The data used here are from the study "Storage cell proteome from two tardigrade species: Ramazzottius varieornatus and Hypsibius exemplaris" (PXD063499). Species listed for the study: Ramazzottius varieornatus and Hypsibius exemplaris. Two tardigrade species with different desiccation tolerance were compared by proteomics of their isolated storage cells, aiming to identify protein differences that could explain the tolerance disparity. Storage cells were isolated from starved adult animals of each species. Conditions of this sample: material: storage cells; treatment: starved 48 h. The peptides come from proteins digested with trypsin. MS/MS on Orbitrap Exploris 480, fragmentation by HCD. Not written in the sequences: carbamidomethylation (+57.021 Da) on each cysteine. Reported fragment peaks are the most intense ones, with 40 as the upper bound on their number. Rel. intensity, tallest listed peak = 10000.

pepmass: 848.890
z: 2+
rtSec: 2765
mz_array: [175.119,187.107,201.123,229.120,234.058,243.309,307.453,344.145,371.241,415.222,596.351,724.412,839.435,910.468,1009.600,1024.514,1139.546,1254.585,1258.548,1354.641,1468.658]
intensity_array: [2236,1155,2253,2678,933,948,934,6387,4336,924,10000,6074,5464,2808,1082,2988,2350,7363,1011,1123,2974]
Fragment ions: 175.119 is y1, 201.123 is a2, 229.120 is b2, 344.145 is b3, 371.241 is y3, 596.351 is y5, 724.412 is y7, 839.435 is y8, 910.468 is y9, 1024.514 is y10, 1139.546 is y11, 1254.585 is y12, 1468.658 is y14
Rank 1: VEDVDDNADGAPQPVR
Est. probability: 99%
Mods: none; Monoisotopic mass: 1695.7700 Da; Intensity explained: 88%; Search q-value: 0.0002; Protein's organism: Ramazzottius varieornatus; Observed mass: 1695.765 Da; Order not shown by the fragments: V1-E2, G10-A11, P12-Q13, P14-V15